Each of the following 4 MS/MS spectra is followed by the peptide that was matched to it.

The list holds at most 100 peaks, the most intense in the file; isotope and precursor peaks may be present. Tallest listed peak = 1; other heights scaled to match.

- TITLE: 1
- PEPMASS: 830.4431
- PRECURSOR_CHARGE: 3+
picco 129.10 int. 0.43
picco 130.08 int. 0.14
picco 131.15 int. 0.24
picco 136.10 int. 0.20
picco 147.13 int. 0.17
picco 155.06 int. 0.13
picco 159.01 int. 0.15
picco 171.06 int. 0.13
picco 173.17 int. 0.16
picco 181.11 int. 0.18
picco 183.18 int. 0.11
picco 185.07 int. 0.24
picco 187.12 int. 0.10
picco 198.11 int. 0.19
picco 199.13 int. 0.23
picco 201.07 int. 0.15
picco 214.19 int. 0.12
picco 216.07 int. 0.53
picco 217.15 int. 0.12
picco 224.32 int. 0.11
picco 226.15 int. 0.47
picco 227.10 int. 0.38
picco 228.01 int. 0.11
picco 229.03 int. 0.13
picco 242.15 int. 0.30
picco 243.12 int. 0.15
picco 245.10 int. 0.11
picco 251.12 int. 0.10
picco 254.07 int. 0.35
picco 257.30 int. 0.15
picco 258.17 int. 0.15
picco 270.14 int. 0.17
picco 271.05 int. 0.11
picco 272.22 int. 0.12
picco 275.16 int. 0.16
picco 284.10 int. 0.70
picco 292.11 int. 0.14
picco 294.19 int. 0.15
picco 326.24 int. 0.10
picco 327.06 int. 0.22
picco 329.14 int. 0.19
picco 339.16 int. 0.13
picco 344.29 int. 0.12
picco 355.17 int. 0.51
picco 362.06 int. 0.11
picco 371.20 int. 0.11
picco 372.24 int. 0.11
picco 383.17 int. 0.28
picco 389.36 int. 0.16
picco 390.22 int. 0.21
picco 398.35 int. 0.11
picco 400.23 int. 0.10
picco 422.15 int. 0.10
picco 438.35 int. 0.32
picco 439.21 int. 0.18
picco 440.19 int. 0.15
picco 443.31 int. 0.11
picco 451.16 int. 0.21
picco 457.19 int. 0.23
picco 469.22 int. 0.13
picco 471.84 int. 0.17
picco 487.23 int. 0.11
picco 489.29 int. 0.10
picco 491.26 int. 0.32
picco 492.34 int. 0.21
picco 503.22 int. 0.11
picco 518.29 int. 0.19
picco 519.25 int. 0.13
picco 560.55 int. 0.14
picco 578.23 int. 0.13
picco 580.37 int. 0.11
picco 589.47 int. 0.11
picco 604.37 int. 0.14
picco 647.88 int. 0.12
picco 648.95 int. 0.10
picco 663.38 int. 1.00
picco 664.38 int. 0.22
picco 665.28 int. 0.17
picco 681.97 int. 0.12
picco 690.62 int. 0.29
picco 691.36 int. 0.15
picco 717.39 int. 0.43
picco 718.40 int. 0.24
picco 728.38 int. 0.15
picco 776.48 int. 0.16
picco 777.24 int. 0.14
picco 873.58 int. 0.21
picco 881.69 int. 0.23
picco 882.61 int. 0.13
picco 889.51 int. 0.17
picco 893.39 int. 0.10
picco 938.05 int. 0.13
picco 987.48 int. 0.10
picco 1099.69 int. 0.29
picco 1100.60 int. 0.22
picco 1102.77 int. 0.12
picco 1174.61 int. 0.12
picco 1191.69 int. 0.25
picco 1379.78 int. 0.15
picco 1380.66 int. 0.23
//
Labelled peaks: 147.13 y(1) +K, 275.16 y(2) +Q, 438.35 y(3) +Y, 284.10 y(4)++ +Q, 663.38 y(5) +P, 776.48 y(6) +L, 889.51 y(7) +L, 1379.78 y(11), 690.62 y(11)++, 881.69 y(15)++, 938.05 y(16)++ +L, 159.01 b(2) +AS, 272.22 b(3) +L, 400.23 b(4) +Q, 487.23 b(5) +S, 728.38 b(7) +QL, 604.37 b(12)++, 129.10 y(1)-H2O, 258.17 y(2)-NH3, 254.07 b(3)-H2O, 383.17 b(4)-NH3, 469.22 b(5)-H2O, 131.15 a(2), 136.10 immonium Y, 664.38 y(5) 13C
Peptide: ASLQSQLPEGVPQHQLLPQYQK
ID confidence: confident
Error: +0.0 ppm
From protein: TGF-beta activated kinase 1/MAP3K7 binding protein 1 (Tab1, A0A0U1RRU5)

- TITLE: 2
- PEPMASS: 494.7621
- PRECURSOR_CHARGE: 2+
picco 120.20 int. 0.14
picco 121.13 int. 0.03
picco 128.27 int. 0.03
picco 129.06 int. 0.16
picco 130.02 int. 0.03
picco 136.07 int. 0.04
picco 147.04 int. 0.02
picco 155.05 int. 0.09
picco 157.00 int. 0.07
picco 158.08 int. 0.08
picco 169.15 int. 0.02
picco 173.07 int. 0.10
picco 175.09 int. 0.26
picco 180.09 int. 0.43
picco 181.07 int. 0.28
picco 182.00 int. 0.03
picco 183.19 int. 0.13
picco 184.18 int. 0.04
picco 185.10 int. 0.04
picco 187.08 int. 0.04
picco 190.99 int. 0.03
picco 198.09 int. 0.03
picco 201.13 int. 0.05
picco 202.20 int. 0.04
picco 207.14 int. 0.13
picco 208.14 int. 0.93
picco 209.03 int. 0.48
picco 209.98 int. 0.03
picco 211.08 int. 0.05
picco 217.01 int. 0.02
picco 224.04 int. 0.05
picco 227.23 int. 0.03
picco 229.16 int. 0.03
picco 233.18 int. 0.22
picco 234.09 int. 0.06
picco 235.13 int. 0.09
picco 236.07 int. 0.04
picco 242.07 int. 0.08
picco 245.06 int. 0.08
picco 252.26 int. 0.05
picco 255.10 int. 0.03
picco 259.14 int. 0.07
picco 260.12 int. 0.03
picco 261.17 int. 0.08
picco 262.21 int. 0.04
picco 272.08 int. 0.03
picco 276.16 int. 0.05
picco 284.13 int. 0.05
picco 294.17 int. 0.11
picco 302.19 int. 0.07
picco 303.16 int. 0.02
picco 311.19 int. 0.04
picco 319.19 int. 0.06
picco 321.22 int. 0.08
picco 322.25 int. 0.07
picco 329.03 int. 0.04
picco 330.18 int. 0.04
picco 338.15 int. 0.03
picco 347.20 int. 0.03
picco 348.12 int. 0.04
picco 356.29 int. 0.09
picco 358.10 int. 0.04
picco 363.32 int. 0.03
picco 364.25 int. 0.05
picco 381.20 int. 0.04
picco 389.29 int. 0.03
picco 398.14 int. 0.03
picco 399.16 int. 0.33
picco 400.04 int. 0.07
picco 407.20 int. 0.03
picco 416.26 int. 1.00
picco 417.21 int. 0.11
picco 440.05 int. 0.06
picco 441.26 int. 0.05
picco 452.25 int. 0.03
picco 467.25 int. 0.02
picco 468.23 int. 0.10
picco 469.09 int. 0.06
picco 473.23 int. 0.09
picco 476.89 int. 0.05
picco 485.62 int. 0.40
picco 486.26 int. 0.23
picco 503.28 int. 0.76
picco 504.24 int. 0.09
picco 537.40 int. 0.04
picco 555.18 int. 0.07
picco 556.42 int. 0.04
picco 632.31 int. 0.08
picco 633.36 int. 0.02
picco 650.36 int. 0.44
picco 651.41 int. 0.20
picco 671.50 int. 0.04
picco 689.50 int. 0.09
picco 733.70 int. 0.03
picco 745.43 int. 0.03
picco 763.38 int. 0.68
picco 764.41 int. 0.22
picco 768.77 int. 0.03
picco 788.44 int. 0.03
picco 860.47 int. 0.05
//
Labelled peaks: 175.09 y(1) +R, 319.19 y(3) +GS, 416.26 y(4) +P, 503.28 y(5) +S, 650.36 y(6) +F, 763.38 y(7) +L, 860.47 y(8) +P, 158.08 y(1)-NH3, 302.19 y(3)-NH3, 632.31 y(6)-H2O, 745.43 y(7)-H2O, 208.14 b(2)-H2O, 321.22 b(3)-H2O, 468.23 b(4)-H2O, 198.09 a(2), 311.19 a(3), 485.62 p-H2O++, 120.20 immonium F, 417.21 y(4) 13C, 504.24 y(5) 13C, 651.41 y(6) 13C, 764.41 y(7) 13C
Peptide: QPLFSPGSR
ID confidence: confident
Error: -4.2 ppm
From protein: Family with sequence similarity 110, member A (Fam110a, A0A8I5ZVL3)

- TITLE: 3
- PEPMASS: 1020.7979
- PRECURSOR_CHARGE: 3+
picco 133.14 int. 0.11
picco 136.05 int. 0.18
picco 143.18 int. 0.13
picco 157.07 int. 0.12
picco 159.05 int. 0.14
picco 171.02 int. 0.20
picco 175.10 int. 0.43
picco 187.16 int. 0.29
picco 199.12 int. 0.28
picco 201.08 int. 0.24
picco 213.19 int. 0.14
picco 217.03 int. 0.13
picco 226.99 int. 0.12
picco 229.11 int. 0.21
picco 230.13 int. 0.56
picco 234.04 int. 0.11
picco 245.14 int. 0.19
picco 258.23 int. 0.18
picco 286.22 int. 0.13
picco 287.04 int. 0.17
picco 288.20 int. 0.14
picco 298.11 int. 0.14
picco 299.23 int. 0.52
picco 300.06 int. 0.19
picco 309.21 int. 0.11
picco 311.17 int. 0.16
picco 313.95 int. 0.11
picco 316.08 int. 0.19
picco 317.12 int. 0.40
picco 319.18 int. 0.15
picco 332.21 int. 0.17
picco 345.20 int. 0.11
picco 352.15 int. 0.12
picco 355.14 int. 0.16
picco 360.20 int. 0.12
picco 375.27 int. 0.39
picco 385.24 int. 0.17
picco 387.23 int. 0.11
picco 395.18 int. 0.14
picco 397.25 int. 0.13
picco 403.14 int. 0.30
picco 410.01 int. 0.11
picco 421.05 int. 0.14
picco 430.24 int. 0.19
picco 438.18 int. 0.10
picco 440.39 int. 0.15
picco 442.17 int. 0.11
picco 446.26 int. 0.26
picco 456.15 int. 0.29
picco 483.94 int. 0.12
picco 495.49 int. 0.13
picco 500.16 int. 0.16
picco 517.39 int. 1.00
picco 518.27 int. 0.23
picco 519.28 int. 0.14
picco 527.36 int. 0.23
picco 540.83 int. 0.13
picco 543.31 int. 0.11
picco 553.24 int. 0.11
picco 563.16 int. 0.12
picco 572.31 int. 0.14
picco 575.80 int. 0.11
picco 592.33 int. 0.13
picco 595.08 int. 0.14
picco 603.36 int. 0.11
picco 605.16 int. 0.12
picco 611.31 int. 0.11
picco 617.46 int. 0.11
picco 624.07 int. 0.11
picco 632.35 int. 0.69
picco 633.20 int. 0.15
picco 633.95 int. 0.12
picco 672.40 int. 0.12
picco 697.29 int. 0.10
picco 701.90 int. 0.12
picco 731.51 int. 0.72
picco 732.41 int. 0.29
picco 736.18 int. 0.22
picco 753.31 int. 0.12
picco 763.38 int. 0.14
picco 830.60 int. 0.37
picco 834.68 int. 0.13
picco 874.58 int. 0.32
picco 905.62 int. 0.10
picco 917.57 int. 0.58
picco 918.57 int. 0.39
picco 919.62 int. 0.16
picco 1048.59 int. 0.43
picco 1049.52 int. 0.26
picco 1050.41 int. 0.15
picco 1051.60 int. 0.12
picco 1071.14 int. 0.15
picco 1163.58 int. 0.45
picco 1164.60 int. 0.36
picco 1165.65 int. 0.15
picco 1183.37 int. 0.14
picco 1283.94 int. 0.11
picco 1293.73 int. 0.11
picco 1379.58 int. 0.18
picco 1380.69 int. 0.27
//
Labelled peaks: 175.10 y(1) +R, 288.20 y(2) +L, 375.27 y(3) +S, 446.26 y(4) +A, 517.39 y(5) +A, 632.35 y(6) +D, 731.51 y(7) +V, 830.60 y(8) +V, 917.57 y(9) +S, 1048.59 y(10) +M, 1163.58 y(11) +D, 1379.58 y(13) +SE, 230.13 b(2) +ND, 317.12 b(3) +S, 611.31 b(5) +MY, 299.23 b(3)-H2O, 763.38 b(7)-H2O, 136.05 immonium Y, 518.27 y(5) 13C, 633.20 y(6) 13C, 732.41 y(7) 13C, 918.57 y(9) 13C, 1049.52 y(10) 13C, 1164.60 y(11) 13C
Peptide: NDSMYGISSLDAAVEGASEDMSVVDAASLR
ID confidence: confident
Error: +0.6 ppm
From protein: Mitochondrial fission factor (Mff, Q4KM98)

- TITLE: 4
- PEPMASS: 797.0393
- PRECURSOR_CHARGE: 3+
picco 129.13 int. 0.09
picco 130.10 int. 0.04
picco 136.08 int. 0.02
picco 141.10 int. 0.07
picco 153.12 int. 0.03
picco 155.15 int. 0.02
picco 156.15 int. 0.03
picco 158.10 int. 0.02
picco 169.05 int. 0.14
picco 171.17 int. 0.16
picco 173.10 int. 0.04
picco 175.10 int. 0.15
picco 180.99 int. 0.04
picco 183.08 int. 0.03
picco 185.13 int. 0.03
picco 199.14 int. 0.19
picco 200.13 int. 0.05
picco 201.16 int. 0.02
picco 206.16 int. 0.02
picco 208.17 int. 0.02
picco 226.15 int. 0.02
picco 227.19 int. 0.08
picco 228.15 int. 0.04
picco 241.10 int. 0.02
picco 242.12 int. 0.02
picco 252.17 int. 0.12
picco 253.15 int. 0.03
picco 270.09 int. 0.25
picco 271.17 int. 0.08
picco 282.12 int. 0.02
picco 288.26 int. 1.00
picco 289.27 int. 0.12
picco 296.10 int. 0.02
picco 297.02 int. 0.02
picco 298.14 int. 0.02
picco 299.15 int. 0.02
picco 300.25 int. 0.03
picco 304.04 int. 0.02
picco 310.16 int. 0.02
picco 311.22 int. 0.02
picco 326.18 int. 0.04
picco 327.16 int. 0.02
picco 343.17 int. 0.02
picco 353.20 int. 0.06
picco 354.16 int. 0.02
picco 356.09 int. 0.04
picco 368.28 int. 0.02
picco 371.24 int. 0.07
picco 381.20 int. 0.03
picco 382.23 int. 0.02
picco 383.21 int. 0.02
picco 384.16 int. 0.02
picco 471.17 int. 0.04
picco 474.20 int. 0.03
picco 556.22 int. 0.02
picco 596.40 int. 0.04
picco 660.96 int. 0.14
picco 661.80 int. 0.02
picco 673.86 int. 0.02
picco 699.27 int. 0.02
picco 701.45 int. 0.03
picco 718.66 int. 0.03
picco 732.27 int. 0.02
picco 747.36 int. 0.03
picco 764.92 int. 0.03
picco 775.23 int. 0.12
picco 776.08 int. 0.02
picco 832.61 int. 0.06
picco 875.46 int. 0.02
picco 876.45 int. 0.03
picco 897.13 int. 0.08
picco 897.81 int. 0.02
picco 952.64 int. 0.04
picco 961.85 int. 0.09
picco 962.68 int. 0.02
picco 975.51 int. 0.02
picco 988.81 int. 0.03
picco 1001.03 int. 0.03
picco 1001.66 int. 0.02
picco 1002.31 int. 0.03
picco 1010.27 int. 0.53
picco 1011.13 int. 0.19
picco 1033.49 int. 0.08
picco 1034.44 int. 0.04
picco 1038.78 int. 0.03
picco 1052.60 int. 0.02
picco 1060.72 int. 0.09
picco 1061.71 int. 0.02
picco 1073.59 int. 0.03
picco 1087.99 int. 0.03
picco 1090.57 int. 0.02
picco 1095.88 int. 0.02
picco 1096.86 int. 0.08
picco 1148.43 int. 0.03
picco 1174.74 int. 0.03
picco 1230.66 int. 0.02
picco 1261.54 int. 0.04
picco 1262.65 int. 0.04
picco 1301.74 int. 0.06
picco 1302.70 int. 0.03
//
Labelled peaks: 175.10 y(1) +R, 288.26 y(2) +L, 474.20 y(4) +AD, 1090.57 y(9), 596.40 y(10)++ +T, 660.96 y(11)++ +E, 775.23 y(13)++ +LD, 832.61 y(14)++ +D, 897.13 y(15)++ +E, 961.85 y(16)++ +E, 1010.27 y(17)++ +P, 1060.72 y(18)++ +T, 199.14 b(2) +TP, 270.09 b(3) +A, 371.24 b(4) +T, 158.10 y(1)-NH3, 1073.59 y(9)-NH3, 252.17 b(3)-H2O, 353.20 b(4)-H2O, 171.17 a(2)
Peptide: TPATPEEDLDETTTREEADLR
ID confidence: confident
Error: +1.3 ppm
From protein: Janus kinase and microtubule-interacting protein 1 (Jakmip1, Q3SWS9)

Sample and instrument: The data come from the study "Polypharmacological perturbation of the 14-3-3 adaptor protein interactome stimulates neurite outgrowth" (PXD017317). The sample is from Rattus norvegicus. The proteins underwent trypsin digestion. Instrument of acquisition: Orbitrap Fusion. Low-resolution MS/MS; allow 0.5 m/z on fragment masses.